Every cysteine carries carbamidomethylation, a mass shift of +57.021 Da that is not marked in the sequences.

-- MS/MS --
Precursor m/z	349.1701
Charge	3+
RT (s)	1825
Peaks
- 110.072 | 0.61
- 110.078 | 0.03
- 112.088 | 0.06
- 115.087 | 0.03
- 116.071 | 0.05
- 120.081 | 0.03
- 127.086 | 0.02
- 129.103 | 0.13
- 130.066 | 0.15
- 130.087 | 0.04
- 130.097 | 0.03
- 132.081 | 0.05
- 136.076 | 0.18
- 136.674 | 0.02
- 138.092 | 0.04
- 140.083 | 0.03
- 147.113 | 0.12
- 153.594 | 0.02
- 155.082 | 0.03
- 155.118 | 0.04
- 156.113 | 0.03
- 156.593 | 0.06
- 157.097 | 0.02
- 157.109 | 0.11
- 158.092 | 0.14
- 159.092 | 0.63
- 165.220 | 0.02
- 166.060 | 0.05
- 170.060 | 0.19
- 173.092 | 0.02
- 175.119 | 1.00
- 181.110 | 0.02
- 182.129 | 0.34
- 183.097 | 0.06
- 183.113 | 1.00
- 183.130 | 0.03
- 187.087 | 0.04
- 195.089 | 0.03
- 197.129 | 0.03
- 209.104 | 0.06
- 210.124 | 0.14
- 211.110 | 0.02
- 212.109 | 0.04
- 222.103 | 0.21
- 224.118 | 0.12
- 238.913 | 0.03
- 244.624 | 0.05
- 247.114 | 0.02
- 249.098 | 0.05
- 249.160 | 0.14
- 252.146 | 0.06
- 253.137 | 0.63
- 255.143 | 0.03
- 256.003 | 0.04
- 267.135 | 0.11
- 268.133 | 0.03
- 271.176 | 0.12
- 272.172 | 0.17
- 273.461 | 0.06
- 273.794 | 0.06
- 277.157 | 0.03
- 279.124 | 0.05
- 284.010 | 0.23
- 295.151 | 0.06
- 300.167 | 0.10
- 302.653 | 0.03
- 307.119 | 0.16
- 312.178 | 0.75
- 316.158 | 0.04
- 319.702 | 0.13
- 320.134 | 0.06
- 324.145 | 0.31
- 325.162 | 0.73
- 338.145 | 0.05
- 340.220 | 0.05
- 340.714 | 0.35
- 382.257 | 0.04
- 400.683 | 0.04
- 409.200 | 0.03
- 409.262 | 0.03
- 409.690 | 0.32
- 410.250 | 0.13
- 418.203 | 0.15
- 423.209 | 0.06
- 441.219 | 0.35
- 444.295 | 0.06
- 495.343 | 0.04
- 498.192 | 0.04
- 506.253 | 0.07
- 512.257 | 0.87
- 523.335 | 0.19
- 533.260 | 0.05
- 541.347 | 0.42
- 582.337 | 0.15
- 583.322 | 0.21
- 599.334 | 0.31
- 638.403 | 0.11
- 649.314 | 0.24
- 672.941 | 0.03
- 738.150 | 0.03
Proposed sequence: (pyro)-QVWHAEHR
Chance of being right: 99%
Chemical formula: C47H64N16O12; Bond coverage: 6 of 7; Observed mass: 1044.488 Da; Order not shown by the fragments: Q1-V2
Annotation: 110.072 Imm-H | 112.088 Imm-R-NH3 | 156.593 y2^2 | 157.109 y1-H2O | 158.092 y1-NH3 | 159.092 Imm-W | 175.119 y1 | 181.110 int. HA-CO | 183.113 a2 | 209.104 int. HA | 211.110 b2 | 212.109 y3-H2O^2 | 295.151 y2-NH3 | 312.178 y2 | 316.158 y5-H2O^2 | 320.134 int. HAE-H2O | 324.145 int. WH | 325.162 y5^2 | 338.145 int. HAE | 409.200 y6-H2O^2 | 409.690 y6-NH3^2 | 418.203 y6^2 | 423.209 y3-H2O | 441.219 y3 | 512.257 y4 | 649.314 y5

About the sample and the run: The sample was prepared from Homo sapiens. The spectra were recorded with HCD fragmentation.